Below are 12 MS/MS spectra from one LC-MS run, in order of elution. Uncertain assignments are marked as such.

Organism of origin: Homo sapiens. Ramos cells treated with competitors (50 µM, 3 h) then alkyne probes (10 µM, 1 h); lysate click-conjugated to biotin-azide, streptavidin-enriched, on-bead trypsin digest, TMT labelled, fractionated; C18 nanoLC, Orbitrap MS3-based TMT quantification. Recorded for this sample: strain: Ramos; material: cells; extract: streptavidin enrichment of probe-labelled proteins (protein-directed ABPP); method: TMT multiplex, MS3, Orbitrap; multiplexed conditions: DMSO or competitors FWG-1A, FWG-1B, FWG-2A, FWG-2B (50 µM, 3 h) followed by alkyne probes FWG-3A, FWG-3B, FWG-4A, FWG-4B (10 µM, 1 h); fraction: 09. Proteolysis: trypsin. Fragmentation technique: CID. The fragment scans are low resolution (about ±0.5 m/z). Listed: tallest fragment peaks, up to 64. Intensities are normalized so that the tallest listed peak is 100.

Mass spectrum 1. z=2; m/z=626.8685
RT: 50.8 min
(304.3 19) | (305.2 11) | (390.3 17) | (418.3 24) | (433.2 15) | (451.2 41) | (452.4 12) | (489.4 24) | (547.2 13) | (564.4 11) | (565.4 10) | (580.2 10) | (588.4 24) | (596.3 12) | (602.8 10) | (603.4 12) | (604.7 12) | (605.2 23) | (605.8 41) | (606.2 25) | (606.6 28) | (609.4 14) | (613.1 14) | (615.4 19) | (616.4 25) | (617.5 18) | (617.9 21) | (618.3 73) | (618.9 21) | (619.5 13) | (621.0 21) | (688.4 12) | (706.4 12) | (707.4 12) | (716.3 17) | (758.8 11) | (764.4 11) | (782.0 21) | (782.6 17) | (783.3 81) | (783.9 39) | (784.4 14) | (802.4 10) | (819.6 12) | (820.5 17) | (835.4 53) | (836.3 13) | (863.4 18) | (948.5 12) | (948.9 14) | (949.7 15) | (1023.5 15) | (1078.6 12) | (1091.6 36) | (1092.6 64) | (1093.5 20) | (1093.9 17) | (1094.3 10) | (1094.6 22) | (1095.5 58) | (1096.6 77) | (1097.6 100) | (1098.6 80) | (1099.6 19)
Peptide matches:
1. (tmtpro)-LAVQFTNR, probability 0.90
Modifications: a TMTpro tag on the N-terminus
Precursor error: -2.8 ppm
Bonds covered: 6 of 7
Protein: FAST kinase domain-containing protein 5, mitochondrial (FASTKD5, Q7L8L6)
Position in protein: 697-704
Stretches of unproven order: T6-N7
Ions assigned:
| m/z | ion |
|---|---|
| 764.4 | y6 |
| 835.4 | y7 |
| 418.3 | b1 |
| 489.4 | b2 |
| 588.4 | b3 |
| 716.3 | b4 |
| 863.4 | b5 |
| 1078.6 | b7 |
| 390.3 | y3 or a1 |
| 618.3 | prec-H2O^2 |
| 836.3 | y7 isotope |

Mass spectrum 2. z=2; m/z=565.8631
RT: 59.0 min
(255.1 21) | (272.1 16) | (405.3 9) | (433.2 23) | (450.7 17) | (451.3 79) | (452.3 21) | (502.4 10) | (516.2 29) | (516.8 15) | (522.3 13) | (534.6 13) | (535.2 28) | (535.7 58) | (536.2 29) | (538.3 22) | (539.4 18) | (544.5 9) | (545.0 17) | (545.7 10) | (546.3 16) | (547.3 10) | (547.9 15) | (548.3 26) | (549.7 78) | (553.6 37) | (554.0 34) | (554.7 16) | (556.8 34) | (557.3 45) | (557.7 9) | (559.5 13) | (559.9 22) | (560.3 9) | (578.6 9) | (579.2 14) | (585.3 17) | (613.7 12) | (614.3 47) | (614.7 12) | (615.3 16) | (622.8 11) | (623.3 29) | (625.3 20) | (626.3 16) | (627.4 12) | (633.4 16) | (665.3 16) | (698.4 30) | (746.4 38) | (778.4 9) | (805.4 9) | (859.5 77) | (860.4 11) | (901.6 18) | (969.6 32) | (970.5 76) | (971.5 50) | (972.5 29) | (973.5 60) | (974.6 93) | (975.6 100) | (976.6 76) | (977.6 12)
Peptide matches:
1. (tmtpro)-QLSILPR, probability 0.45
2. (tmtpro)-QLSLLPR, probability 0.45
Leucine and isoleucine cannot be told apart here.
Ions assigned (top candidate):
| m/z | ion |
|---|---|
| 272.1 | y2 |
| 585.3 | y5 |
| 698.4 | y6 |
| 433.2 | b1 |
| 546.3 | b2 |
| 633.4 | b3 |
| 746.4 | b4 |
| 859.5 | b5 |
| 255.1 | y2-NH3 |
| 405.3 | a1 |
| 556.8 | prec-H2O^2 |
| 860.4 | b5 isotope |

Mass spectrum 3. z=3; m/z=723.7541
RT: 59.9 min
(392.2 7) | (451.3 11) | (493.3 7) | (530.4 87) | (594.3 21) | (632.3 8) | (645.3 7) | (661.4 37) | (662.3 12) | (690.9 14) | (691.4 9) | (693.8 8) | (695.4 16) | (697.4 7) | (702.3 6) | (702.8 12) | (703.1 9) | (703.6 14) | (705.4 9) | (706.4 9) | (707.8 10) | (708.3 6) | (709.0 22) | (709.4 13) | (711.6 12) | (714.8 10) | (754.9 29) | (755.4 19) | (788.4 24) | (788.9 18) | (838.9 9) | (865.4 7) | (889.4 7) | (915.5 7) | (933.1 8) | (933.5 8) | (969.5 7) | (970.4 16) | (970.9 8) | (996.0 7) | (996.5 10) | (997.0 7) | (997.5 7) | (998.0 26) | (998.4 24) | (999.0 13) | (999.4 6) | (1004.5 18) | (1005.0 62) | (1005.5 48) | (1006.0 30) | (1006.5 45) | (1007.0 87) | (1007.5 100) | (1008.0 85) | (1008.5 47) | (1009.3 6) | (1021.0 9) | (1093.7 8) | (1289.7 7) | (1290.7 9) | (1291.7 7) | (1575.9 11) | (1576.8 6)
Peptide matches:
1. (tmtpro)-STTPGGTGIK(tmtpro)PFLER, probability 0.90
Modifications: a TMTpro tag on the N-terminus and a TMTpro tag on K10
Precursor error: -2.1 ppm
Bonds covered: 10 of 14
Protein: Anillin (ANLN, Q9NQW6)
Position in protein: 362-376
Stretches of unproven order: G6-T7, G8-I9, P11-L13
Ions assigned:
| m/z | ion |
|---|---|
| 661.4 | y5 |
| 1093.7 | y6 |
| 632.3 | y8^2 |
| 711.6 | y10^2 |
| 1575.9 | y12 |
| 788.4 | y12^2 |
| 838.9 | y13^2 |
| 889.4 | y14^2 |
| 392.2 | b1 |
| 493.3 | b2 |
| 594.3 | b3 |
| 691.4 | b4 |
| 754.9 | b10^2 |
| 933.5 | b13^2 |
| 998.0 | b14^2 |
| 702.3 | y10-H2O^2 |
| 662.3 | y5 isotope |
| 1576.8 | y12 isotope |

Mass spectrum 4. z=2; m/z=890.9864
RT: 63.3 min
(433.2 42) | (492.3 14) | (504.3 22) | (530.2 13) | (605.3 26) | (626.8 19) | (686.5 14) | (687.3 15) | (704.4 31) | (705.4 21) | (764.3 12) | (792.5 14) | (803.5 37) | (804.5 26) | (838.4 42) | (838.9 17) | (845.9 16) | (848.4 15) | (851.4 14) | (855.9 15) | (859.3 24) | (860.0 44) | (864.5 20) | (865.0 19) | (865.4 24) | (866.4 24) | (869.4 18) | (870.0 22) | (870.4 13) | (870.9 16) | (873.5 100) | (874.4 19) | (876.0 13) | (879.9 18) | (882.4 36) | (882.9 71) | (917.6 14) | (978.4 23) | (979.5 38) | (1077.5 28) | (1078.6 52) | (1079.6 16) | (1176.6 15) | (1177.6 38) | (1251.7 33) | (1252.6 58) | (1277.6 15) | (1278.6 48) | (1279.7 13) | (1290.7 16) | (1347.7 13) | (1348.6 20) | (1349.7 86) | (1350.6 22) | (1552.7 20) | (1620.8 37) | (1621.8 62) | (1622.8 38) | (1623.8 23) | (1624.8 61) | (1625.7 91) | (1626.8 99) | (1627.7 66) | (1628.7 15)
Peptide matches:
1. (tmtpro)-QATVVLNC(cam)VGPYR, probability 0.90
Modifications: a TMTpro tag on the N-terminus and carbamidomethylation on C8
Precursor error: -2.5 ppm
Bonds covered: 7 of 12
Protein: Saccharopine dehydrogenase-like oxidoreductase (SCCPDH, Q8NBX0)
Position in protein: 91-103
Stretches of unproven order: N7-V9, G10-R13
Ions assigned:
| m/z | ion |
|---|---|
| 492.3 | y4 |
| 865.4 | y7 |
| 978.4 | y8 |
| 1077.5 | y9 |
| 1176.6 | y10 |
| 1277.6 | y11 |
| 1348.6 | y12 |
| 433.2 | b1 |
| 504.3 | b2 |
| 605.3 | b3 |
| 704.4 | b4 |
| 803.5 | b5 |
| 686.5 | b4-H2O |
| 687.3 | b4-NH3 |
| 882.4 | prec-H2O^2 |
| 882.9 | prec-NH3^2 |

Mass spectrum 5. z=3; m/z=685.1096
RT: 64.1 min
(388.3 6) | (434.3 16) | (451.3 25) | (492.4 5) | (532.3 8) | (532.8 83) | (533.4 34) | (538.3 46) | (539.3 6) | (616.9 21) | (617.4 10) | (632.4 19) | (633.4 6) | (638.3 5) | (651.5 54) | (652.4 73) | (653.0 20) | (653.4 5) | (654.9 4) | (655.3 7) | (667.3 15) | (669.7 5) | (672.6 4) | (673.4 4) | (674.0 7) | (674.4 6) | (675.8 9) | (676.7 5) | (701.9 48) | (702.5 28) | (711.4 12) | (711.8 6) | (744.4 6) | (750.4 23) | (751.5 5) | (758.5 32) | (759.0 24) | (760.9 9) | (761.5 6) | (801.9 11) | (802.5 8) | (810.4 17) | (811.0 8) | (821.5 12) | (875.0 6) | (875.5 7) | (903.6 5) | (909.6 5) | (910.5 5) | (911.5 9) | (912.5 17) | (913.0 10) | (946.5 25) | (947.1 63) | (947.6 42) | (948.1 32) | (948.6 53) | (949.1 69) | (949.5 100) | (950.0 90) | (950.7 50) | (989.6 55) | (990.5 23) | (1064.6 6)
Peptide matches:
1. (tmtpro)-EVVK(tmtpro)PAAVLSK(tmtpro), probability 0.99
Modifications: a TMTpro tag on the N-terminus, a TMTpro tag on K4 and a TMTpro tag on K11
Precursor error: -2.9 ppm
Bonds covered: 9 of 10
Protein: Selenocysteine insertion sequence-binding protein 2 (SECISBP2, Q96T21)
Position in protein: 257-267
Stretches of unproven order: P5-A6
Ions assigned:
| m/z | ion |
|---|---|
| 451.3 | y1 |
| 538.3 | y2 |
| 651.5 | y3 |
| 750.4 | y4 |
| 821.5 | y5 |
| 989.6 | y7 |
| 711.4 | y8^2 |
| 760.9 | y9^2 |
| 810.4 | y10^2 |
| 434.3 | b1 |
| 533.4 | b2 |
| 632.4 | b3 |
| 1064.6 | b4 |
| 532.8 | b4^2 |
| 616.9 | b6^2 |
| 652.4 | b7^2 |
| 701.9 | b8^2 |
| 758.5 | b9^2 |
| 802.5 | b10^2 |
| 875.5 | y6-NH3 |
| 539.3 | y2 isotope |
| 751.5 | y4 isotope |
| 990.5 | y7 isotope |

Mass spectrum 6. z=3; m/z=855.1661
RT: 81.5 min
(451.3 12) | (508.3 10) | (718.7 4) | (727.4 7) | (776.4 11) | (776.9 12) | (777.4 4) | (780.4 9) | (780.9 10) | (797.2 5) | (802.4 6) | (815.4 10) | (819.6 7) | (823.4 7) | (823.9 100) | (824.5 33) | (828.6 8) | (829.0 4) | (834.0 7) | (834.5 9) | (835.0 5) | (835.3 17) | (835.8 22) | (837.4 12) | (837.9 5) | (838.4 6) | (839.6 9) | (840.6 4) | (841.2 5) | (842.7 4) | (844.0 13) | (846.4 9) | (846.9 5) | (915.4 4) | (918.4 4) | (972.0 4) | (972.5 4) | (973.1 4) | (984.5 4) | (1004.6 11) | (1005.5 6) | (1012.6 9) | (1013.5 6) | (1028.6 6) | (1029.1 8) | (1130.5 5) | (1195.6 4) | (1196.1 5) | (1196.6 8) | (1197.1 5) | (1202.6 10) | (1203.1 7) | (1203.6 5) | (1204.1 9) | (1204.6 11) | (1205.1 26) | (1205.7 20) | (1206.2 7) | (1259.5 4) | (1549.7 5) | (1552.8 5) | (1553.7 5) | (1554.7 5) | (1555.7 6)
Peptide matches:
1. (tmtpro)-SGILTLDK(tmtpro)DYNNIGK(tmtpro), probability 0.90
Modifications: a TMTpro tag on the N-terminus, a TMTpro tag on K8 and a TMTpro tag on K15
Precursor error: -2.9 ppm
Bonds covered: 6 of 14
Protein: Protein strawberry notch homolog 1 (SBNO1, A3KN83)
Position in protein: 1091-1105
Stretches of unproven order: S1-L6, K8-D9, Y10-N12
Ions assigned:
| m/z | ion |
|---|---|
| 451.3 | y1 |
| 508.3 | y2 |
| 1012.6 | y6 |
| 780.9 | y8^2 |
| 837.9 | y9^2 |
| 1004.6 | b7 |
| 776.9 | b9^2 |
| 972.0 | b12^2 |
| 1029.1 | b13^2 |
| 829.0 | y9-H2O^2 |
| 1005.5 | b7 isotope |
| 1013.5 | y6 isotope |

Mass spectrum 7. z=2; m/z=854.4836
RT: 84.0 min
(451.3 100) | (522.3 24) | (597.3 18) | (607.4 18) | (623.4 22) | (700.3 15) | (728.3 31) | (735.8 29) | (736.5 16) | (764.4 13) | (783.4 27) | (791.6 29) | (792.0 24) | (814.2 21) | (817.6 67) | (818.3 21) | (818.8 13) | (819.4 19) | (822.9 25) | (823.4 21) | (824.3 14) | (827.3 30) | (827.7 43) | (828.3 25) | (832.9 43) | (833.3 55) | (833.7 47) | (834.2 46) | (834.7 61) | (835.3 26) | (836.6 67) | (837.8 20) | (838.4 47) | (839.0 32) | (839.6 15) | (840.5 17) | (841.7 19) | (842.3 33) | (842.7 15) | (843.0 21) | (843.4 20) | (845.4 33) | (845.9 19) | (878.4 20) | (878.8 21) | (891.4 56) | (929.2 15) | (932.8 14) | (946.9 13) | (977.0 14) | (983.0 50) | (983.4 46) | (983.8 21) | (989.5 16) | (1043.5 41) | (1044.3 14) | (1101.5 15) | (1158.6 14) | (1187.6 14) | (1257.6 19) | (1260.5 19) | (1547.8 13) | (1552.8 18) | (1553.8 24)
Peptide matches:
1. (tmtpro)-YEMYPLGVK(tmtpro), probability 0.99
Modifications: a TMTpro tag on the N-terminus and a TMTpro tag on K9
Precursor error: -2.1 ppm
Bonds covered: 6 of 8
Protein: D-beta-hydroxybutyrate dehydrogenase, mitochondrial (BDH1, Q02338)
Position in protein: 224-232
Stretches of unproven order: Y1-E2, P5-L6
Ions assigned:
| m/z | ion |
|---|---|
| 451.3 | y1 |
| 607.4 | y3 |
| 817.6 | y5 |
| 597.3 | b2 |
| 728.3 | b3 |
| 891.4 | b4 |
| 1101.5 | b6 |
| 1158.6 | b7 |
| 1257.6 | b8 |
| 700.3 | a3 |
| 845.4 | prec-H2O^2 |

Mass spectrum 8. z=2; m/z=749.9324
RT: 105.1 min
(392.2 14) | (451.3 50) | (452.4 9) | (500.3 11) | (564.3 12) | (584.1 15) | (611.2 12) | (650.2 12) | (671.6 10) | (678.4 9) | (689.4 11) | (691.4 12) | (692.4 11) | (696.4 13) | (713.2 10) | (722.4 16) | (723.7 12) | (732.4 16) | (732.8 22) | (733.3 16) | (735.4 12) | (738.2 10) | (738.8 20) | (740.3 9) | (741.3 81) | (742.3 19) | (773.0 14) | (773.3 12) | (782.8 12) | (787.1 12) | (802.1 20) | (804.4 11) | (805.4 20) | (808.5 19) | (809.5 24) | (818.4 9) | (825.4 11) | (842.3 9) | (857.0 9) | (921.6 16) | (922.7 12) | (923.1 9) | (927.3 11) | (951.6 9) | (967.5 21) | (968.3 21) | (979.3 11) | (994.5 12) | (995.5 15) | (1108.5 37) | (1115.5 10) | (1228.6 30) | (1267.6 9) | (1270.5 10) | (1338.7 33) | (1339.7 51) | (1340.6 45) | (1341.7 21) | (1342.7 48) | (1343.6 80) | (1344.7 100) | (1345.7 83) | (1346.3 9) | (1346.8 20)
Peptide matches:
1. (tmtpro)-SLGELYFLPR, probability 0.90
Modifications: a TMTpro tag on the N-terminus
Precursor error: -0.9 ppm
Bonds covered: 5 of 9
Protein: Methionine--tRNA ligase, mitochondrial (MARS2, Q96GW9)
Position in protein: 547-556
Stretches of unproven order: G3-E4, F7-R10
Ions assigned:
| m/z | ion |
|---|---|
| 808.5 | y6 |
| 994.5 | y8 |
| 392.2 | b1 |
| 691.4 | b4 |
| 804.4 | b5 |
| 967.5 | b6 |
| 741.3 | prec-H2O^2 |

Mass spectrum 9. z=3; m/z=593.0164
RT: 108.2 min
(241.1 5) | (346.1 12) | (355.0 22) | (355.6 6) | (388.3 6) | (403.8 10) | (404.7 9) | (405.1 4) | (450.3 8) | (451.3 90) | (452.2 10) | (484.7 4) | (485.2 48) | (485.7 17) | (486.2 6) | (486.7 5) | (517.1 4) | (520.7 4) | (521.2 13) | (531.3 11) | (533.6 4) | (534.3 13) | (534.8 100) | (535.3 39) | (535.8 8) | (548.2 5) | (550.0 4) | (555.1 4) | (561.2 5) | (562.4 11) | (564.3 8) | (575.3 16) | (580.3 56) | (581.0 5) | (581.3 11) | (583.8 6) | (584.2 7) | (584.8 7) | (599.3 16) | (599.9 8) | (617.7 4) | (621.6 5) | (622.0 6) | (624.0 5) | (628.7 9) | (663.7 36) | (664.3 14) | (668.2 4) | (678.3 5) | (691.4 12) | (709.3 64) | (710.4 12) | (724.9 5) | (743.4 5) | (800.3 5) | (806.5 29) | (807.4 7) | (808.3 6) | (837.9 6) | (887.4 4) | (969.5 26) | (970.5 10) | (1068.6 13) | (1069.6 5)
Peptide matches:
1. (tmtpro)-LIFQYVEEK(tmtpro), probability 0.99
Modifications: a TMTpro tag on the N-terminus and a TMTpro tag on K9
Precursor error: -2.5 ppm
Bonds covered: 7 of 8
Protein: Outer kinetochore KNL1 complex subunit KNL1 (KNL1, Q8NG31)
Position in protein: 2201-2209
Stretches of unproven order: L1-I2
Ions assigned:
| m/z | ion |
|---|---|
| 451.3 | y1 |
| 580.3 | y2 |
| 709.3 | y3 |
| 624.0 | y7^2 |
| 531.3 | b2 |
| 678.3 | b3 |
| 806.5 | b4 |
| 403.8 | b4^2 |
| 969.5 | b5 |
| 485.2 | b5^2 |
| 1068.6 | b6 |
| 534.8 | b6^2 |
| 599.3 | b7^2 |
| 663.7 | b8^2 |
| 562.4 | y2-H2O |
| 691.4 | y3-H2O |
| 452.2 | y1 isotope |
| 710.4 | y3 isotope |
| 807.4 | b4 isotope |
| 970.5 | b5 isotope |
| 1069.6 | b6 isotope |

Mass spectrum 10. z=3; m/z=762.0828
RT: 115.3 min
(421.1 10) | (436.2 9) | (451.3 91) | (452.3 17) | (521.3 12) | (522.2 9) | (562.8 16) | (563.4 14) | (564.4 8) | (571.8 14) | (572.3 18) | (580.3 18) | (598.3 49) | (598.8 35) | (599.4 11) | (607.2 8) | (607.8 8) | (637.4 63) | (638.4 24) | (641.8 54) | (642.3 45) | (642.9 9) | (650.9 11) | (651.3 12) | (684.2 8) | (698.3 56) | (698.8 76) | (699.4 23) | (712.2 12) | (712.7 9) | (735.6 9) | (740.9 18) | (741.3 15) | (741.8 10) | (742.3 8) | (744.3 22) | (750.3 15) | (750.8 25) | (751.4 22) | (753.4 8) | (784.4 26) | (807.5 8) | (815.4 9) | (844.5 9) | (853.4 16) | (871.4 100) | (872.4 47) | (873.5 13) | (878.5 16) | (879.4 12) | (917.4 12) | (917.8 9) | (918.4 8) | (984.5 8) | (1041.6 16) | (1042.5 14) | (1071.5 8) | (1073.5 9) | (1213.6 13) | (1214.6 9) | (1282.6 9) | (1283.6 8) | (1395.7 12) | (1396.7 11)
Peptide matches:
1. (tmtpro)-LIEFAYTASISM(ox)GEK(tmtpro), probability 0.99
Modifications: a TMTpro tag on the N-terminus, oxidation on M12 and a TMTpro tag on K15
Precursor error: -2.3 ppm
Bonds covered: 10 of 14
Protein: Kelch-like ECH-associated protein 1 (KEAP1, Q14145)
Position in protein: 136-150
Stretches of unproven order: L1-F4, T7-A8
Ions assigned:
| m/z | ion |
|---|---|
| 451.3 | y1 |
| 580.3 | y2 |
| 637.4 | y3 |
| 784.4 | y4 |
| 871.4 | y5 |
| 436.2 | y5^2 |
| 984.5 | y6 |
| 1071.5 | y7 |
| 807.5 | b4 |
| 878.5 | b5 |
| 1041.6 | b6 |
| 1213.6 | b8 |
| 607.8 | b8^2 |
| 651.3 | b9^2 |
| 751.4 | b11^2 |
| 917.4 | b14^2 |
| 598.3 | b8-H2O^2 |
| 641.8 | b9-H2O^2 |
| 698.3 | b10-H2O^2 |
| 815.4 | b12-H2O^2 |
| 562.8 | b7-H2O^2 or y8-H2O^2 |
| 571.8 | y8^2 or b7^2 |
| 853.4 | y5-H2O or b13^2 |
| 452.3 | y1 isotope |
| 638.4 | y3 isotope |
| 872.4 | y5 isotope |
| 1214.6 | b8 isotope |

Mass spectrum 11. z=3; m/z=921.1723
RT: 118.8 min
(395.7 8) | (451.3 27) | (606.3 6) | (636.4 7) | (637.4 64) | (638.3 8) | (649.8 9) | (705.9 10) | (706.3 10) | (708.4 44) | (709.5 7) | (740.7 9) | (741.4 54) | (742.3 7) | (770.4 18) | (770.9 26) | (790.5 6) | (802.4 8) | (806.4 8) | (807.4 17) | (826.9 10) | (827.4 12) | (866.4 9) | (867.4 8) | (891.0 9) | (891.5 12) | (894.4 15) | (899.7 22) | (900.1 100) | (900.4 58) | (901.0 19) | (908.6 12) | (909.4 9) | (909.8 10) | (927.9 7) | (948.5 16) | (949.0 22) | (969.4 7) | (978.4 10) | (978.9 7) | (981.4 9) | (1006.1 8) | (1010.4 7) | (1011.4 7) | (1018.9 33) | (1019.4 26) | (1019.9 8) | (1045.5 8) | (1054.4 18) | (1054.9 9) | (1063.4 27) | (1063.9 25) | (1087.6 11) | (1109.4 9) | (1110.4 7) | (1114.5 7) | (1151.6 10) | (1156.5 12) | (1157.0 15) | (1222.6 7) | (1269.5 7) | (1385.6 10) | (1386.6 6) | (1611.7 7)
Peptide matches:
1. (tmtpro)-TLRDPSLPLLELQDIM(ox)TSVSGR, probability 0.90
Modifications: a TMTpro tag on the N-terminus and oxidation on M16
Precursor error: -2.4 ppm
Bonds covered: 10 of 21
Protein: Acetyl-CoA carboxylase 1 (ACACA, Q13085)
Position in protein: 888-909
Stretches of unproven order: T1-D4, P5-S6, P8-L9, I15-M16, T17-R22
Ions assigned:
| m/z | ion |
|---|---|
| 606.3 | y6 |
| 866.4 | y8 |
| 981.4 | y9 |
| 1109.4 | y10 |
| 1222.6 | y11 |
| 894.4 | y16^2 |
| 790.5 | b4 |
| 395.7 | b4^2 |
| 1087.6 | b7 |
| 649.8 | b9^2 |
| 706.3 | b10^2 |
| 770.9 | b11^2 |
| 827.4 | b12^2 |
| 891.5 | b13^2 |
| 949.0 | b14^2 |
| 1110.4 | y10 isotope |

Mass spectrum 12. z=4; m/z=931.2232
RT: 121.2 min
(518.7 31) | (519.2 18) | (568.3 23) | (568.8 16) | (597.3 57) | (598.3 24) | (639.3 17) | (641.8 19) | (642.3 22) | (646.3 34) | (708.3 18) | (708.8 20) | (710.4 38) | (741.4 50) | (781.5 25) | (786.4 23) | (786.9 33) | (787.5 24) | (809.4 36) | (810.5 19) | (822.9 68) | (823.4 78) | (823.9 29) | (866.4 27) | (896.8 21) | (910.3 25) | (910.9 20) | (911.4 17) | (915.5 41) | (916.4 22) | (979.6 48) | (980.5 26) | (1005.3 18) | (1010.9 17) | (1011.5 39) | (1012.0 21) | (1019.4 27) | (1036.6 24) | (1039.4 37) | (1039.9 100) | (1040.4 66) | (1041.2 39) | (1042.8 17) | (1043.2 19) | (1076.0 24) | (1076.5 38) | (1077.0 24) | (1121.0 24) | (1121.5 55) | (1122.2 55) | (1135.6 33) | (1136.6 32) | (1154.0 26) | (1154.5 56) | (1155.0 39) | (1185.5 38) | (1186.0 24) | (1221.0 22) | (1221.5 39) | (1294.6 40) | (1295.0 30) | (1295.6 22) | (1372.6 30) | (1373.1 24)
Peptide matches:
1. (tmtpro)-QAAAYGLGVM(ox)AQYGGDNYRPFC(cam)TEALPLLVR, probability 0.99
Modifications: a TMTpro tag on the N-terminus, oxidation on M10 and carbamidomethylation on C22
Precursor error: -2.2 ppm
Bonds covered: 17 of 30
Protein: Importin-5 (IPO5, O00410)
Position in protein: 923-953
Stretches of unproven order: Q1-A4, G15-Y18, P20-C22, T23-E24, P27-R31
Ions assigned:
| m/z | ion |
|---|---|
| 597.3 | y5 |
| 710.4 | y6 |
| 781.5 | y7 |
| 1011.5 | y9 |
| 708.3 | y12^2 |
| 786.4 | y13^2 |
| 1010.9 | y17^2 |
| 1039.9 | y18^2 |
| 1121.5 | y19^2 |
| 1185.5 | y20^2 |
| 1221.0 | y21^2 |
| 1294.6 | y22^2 |
| 1372.6 | y24^2 |
| 646.3 | b4 |
| 809.4 | b5 |
| 866.4 | b6 |
| 979.6 | b7 |
| 1036.6 | b8 |
| 1135.6 | b9 |
| 1076.5 | b18^2 |
| 1154.5 | b19^2 |
| 598.3 | y5 isotope |
| 810.5 | b5 isotope |
| 980.5 | b7 isotope |